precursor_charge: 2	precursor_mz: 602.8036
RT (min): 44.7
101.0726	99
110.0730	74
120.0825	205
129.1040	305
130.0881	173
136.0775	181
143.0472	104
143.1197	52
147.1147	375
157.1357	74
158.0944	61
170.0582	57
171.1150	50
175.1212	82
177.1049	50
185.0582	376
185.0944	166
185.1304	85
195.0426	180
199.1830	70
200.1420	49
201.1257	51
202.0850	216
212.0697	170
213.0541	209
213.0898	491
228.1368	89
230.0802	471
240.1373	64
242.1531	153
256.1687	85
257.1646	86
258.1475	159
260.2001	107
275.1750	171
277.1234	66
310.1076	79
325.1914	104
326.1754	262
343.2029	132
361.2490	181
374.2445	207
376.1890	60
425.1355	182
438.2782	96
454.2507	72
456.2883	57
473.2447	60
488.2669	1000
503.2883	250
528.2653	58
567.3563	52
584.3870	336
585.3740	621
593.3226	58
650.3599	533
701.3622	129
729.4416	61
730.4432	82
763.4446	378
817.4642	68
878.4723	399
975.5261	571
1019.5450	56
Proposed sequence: DNPDLFEVQK 99%
Molecular formula: C53H81N13O19
Theoretical neutral mass: 1203.5772 Da
Mass error: +12.8 ppm
Matched intensity: 66%
Cleavages seen: 8 of 9
Observed mass: 1203.593 Da
Residues the ladder does not order: D1-N2
Matched peaks:
- immonium Q, 101.0726
- immonium F, 120.0825
- y1-18, 129.1040
- y1-17, 130.0881
- y1, 147.1147
- PD-28 internal, 185.0944
- VQ-28 internal, 200.1420
- a2, 202.0850
- b2-18, 212.0697
- b2-17, 213.0541
- PD internal, 213.0898
- VQ internal, 228.1368
- b2, 230.0802
- y2-18, 257.1646
- y2-17, 258.1475
- y2, 275.1750
- FE internal, 277.1234
- b3-17, 310.1076
- PDL internal, 326.1754
- y3, 374.2445
- DLF internal, 376.1890
- b4-17, 425.1355
- PDLF internal, 473.2447
- y8(2+), 488.2669
- y4, 503.2883
- y5, 650.3599
- PDLFEV internal, 701.3622
- y6, 763.4446
- y7, 878.4723
- y8, 975.5261

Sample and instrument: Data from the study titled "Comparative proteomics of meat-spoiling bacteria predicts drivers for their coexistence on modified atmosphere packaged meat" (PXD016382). Cells lysed in 8 M urea by bead beating, reduced (DTT), alkylated (chloroacetamide), trypsin digested, desalted; nanoLC C18 50 min gradient on Q Exactive HF-X, DDA, HCD, positive mode, label-free quantification. Experimental condition: material: bacterial cells; medium: meat simulation medium; time: exponential growth phase. Peptides were produced with trypsin as the protease. Instrument = Q Exactive HF-X; fragmentation = HCD.